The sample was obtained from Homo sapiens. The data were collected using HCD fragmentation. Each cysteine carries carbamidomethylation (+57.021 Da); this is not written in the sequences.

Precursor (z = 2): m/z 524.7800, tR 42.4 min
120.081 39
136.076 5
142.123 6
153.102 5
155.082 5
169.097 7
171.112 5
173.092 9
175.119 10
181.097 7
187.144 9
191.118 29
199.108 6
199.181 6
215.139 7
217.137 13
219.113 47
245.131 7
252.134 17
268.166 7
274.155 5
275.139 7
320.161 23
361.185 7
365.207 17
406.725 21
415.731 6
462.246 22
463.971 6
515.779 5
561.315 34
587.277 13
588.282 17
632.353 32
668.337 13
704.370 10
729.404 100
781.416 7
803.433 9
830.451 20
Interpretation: FATPAVTWR 90%
Mods: none | Monoisotopic mass: 1047.5502 Da | From protein: RCC1 and BTB domain-containing protein 2 (RCBTB2, O95199) | Residues: 360-368 | Order not fixed by the main ion series: F1-A2, T7-W8
Explained peaks: 175.119: y1, 462.246: y3, 561.315: y4, 632.353: y5, 729.404: y6, 365.207: y6++, 830.451: y7, 415.731: y7++, 219.113: b2, 320.161: b3, 406.725: y7-H2O++, 191.118: a2, 515.779: p-H2O++, 155.082: int. AT-H2O, 169.097: int. PA, 171.112: int. AV, 173.092: int. AT, 181.097: int. TP-H2O, 199.108: int. TP, 268.166: int. PAV, 120.081: Imm-F